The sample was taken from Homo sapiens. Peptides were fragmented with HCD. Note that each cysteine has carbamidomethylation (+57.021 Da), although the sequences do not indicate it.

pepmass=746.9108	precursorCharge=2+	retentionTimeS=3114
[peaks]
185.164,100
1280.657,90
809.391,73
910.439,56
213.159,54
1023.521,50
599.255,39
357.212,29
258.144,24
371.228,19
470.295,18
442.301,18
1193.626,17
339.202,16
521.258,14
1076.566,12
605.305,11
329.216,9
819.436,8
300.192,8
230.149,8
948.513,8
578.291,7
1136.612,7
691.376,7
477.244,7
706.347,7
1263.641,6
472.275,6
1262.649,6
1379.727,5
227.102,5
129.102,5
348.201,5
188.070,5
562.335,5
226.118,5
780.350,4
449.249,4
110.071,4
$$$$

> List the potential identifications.
IVSGIITPIHEQW, probability 0.99

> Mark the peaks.
110.071 is immonium H | 185.164 is a2 | 213.159 is b2 | 258.144 is int(SGI) | 300.192 is b3 | 329.216 is a4 | 339.202 is b4-H2O | 348.201 is int(PIH) | 357.212 is b4 | 371.228 is int(SGII) | 442.301 is a5 | 449.249 is int(TPIH) | 470.295 is b5 | 477.244 is int(PIHE) | 599.255 is y4 | 605.305 is int(PIHEQ) | 809.391 is y6 | 910.439 is y7 | 1023.521 is y8 | 1136.612 is y9 | 1193.626 is y10 | 1262.649 is y11-H2O | 1263.641 is y11-NH3 | 1280.657 is y11 | 1379.727 is y12

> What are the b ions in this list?
b2, b3, b4 and b5.

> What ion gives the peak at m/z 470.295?
m/z 470.295 is labelled b5, which refers to the first 5 residues (IVSGI), charge 1+.